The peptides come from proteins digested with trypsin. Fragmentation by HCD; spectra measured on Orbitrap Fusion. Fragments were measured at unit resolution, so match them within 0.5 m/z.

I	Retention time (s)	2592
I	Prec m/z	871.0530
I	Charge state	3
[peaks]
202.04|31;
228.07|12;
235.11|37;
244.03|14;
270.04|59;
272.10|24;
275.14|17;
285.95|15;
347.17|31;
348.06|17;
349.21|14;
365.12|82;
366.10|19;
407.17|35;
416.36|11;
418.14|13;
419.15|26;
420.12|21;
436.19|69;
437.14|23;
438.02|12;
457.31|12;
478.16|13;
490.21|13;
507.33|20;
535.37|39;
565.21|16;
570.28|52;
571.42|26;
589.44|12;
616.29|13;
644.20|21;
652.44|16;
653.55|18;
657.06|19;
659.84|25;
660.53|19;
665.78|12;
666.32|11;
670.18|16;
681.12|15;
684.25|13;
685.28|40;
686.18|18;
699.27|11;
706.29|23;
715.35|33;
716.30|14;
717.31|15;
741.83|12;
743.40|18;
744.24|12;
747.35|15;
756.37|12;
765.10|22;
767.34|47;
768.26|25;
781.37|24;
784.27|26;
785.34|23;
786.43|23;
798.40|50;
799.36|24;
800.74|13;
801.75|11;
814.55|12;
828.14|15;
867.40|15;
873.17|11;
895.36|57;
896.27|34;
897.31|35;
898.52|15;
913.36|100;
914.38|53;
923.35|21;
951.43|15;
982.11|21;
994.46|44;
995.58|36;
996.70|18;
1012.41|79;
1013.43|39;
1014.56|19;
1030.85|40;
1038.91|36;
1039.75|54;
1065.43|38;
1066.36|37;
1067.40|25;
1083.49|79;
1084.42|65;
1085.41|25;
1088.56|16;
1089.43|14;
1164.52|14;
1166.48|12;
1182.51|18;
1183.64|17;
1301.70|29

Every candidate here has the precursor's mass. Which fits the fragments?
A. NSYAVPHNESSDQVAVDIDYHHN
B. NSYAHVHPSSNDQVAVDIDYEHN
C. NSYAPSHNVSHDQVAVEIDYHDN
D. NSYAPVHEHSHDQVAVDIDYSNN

It is A, NSYAVPHNESSDQVAVDIDYHHN.

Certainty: 99%
Peaks accounted for: b2 = 202.04 | y2 = 270.04 | b3-H2O = 347.17 | b3 = 365.12 | b3 M+1 = 366.10 | y3 = 407.17 | b4-H2O = 418.14 | b4-NH3 = 419.15 | b4 = 436.19 | b4 M+1 = 437.14 | y7++ = 457.31 | b5 = 535.37 | y4 = 570.28 | y4 M+1 = 571.42 | y5 = 685.28 | y5 M+1 = 686.18 | b13++ = 715.35 | b14++ = 765.10 | y6-NH3 or b21+++ = 781.37 | y6 = 798.40 | y6 M+1 = 799.36 | y7 = 913.36 | y7 M+1 = 914.38 | b9-H2O or y8-H2O = 994.46 | y8 or b9 = 1012.41 | y18++ = 1038.91 | y9 = 1083.49 | y9 M+1 = 1084.42 | y19++ = 1088.56 | y10-H2O = 1164.52 | y10 = 1182.51